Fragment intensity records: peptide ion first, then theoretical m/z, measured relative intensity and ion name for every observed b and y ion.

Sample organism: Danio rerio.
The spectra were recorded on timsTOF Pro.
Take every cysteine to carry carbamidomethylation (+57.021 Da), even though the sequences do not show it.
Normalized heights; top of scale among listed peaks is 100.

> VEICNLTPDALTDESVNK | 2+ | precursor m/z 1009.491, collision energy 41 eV
261.156, 75 = y(2)
342.202, 55 = b(3)
360.224, 67 = y(3)
447.256, 42 = y(4)
502.233, 42 = b(4)
576.299, 58 = y(5)
616.276, 64 = b(5)
691.326, 53 = y(6)
729.360, 70 = b(6)
792.373, 55 = y(7)
830.408, 100 = b(7)
905.457, 39 = y(8)
927.460, 45 = b(8)
976.495, 17 = y(9)
1091.521, 55 = y(10)
1113.525, 31 = b(10)
1188.574, 53 = y(11)
1289.622, 45 = y(12)
1402.706, 84 = y(13)

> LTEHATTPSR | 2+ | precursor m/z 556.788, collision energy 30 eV
215.139, 11 = b(2)
359.204, 91 = y(3)
460.251, 100 = y(4)
481.241, 44 = b(4)
552.278, 60 = b(5)
561.299, 14 = y(5)
632.336, 90 = y(6)
653.325, 46 = b(6)
754.373, 12 = b(7)
769.395, 70 = y(7)
898.438, 11 = y(8)
938.458, 52 = b(9)
999.485, 38 = y(9)

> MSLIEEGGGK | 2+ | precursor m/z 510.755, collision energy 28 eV
204.134, 21 = y(2)
219.080, 8 = b(2)
318.177, 25 = y(4)
332.164, 17 = b(3)
445.248, 4 = b(4)
447.220, 33 = y(5)
574.291, 11 = b(5)
576.262, 100 = y(6)
689.346, 80 = y(7)
703.333, 21 = b(6)
802.430, 45 = y(8)
889.463, 38 = y(9)

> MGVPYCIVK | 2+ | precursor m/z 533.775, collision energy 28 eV
189.069, 41 = b(2)
246.181, 63 = y(2)
288.138, 77 = b(3)
359.265, 46 = y(3)
385.190, 37 = b(4)
519.296, 81 = y(4)
682.359, 33 = y(5)
708.284, 18 = b(6)
779.412, 100 = y(6)
878.480, 10 = y(7)
935.502, 36 = y(8)

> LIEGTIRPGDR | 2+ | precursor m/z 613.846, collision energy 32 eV
227.175, 54 = b(2)
347.167, 32 = y(3)
356.218, 33 = b(3)
413.239, 21 = b(4)
444.220, 100 = y(4)
514.287, 64 = b(5)
600.321, 72 = y(5)
713.405, 90 = y(6)
783.472, 34 = b(7)
871.474, 9 = y(8)
1000.517, 32 = y(9)
1052.573, 31 = b(10)
1113.601, 9 = y(10)

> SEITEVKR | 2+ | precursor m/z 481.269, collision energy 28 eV
217.082, 29 = b(2)
303.214, 13 = y(2)
330.166, 32 = b(3)
402.282, 22 = y(3)
431.214, 9 = b(4)
531.325, 100 = y(4)
632.373, 63 = y(5)
659.325, 3 = b(6)
745.457, 46 = y(6)
874.499, 21 = y(7)

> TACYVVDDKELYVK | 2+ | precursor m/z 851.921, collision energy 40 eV
246.181, 31 = y(2)
333.123, 100 = b(3)
409.245, 82 = y(3)
496.186, 59 = b(4)
522.329, 36 = y(4)
595.254, 14 = b(5)
651.371, 18 = y(5)
694.323, 12 = b(6)
779.466, 14 = y(6)
809.350, 50 = b(7)
894.493, 77 = y(7)
924.377, 12 = b(8)
1009.520, 49 = y(8)
1108.589, 49 = y(9)
1207.657, 55 = y(10)
1457.662, 42 = b(12)
1556.730, 12 = b(13)

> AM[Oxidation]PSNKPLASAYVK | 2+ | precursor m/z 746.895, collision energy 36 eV
219.080, 25 = b(2)
246.181, 9 = y(2)
316.133, 6 = b(3)
403.165, 12 = b(4)
409.245, 20 = y(3)
480.282, 9 = y(4)
517.208, 22 = b(5)
567.314, 14 = y(5)
638.351, 100 = y(6)
645.302, 8 = b(6)
742.355, 7 = b(7)
751.435, 9 = y(7)
848.488, 48 = y(8)
926.476, 10 = b(9)
976.583, 13 = y(9)
1013.508, 3 = b(10)
1084.546, 6 = b(11)
1090.625, 9 = y(10)
1177.658, 7 = y(11)
1247.609, 3 = b(12)
1274.710, 8 = y(12)
1346.677, 8 = b(13)